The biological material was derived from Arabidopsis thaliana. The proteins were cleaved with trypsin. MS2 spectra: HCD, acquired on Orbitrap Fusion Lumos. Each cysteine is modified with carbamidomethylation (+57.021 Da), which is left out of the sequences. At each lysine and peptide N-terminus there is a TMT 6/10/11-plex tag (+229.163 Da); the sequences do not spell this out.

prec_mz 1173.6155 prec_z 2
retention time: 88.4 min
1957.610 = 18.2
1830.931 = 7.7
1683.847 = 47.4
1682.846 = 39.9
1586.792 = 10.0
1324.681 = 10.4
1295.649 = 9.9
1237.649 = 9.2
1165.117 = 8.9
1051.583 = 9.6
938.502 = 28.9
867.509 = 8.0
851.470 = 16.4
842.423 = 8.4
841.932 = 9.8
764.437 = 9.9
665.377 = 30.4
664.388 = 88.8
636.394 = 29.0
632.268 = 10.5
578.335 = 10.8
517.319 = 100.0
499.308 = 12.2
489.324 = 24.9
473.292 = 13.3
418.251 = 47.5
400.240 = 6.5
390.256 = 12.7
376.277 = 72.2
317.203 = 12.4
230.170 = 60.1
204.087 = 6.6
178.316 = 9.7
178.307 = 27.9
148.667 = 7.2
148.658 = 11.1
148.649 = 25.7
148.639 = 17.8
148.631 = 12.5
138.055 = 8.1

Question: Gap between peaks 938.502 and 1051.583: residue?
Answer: A gap of 113.081 fits leucine or isoleucine (L/I), residue mass 113.084.

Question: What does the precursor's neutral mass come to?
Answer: M = (m/z − 1.00728) × 2 = 2345.216 Da.

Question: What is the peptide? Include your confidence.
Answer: STVFPGGFSGEISSVSSDK
Assignment confidence: 0.99
Other candidates: nothing close

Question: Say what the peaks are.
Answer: 376.28 [y1], 578.34 [y3], 764.44 [y5], 851.47 [y6], 938.50 [y7], 1051.58 [y8], 1237.65 [y10], 1324.68 [y11], 1682.85 [y15], 841.93 [y15 2+], 317.20 [b1], 418.25 [b2], 517.32 [b3], 664.39 [b4], 1295.65 [b11], 473.29 [y2-H2O], 400.24 [b2-H2O], 499.31 [b3-H2O], 390.26 [a2], 489.32 [a3], 636.39 [a4], 230.17 [cleaved tag], 1683.85 [y15 13C]

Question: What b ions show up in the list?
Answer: b1, b2, b3, b4 and b11.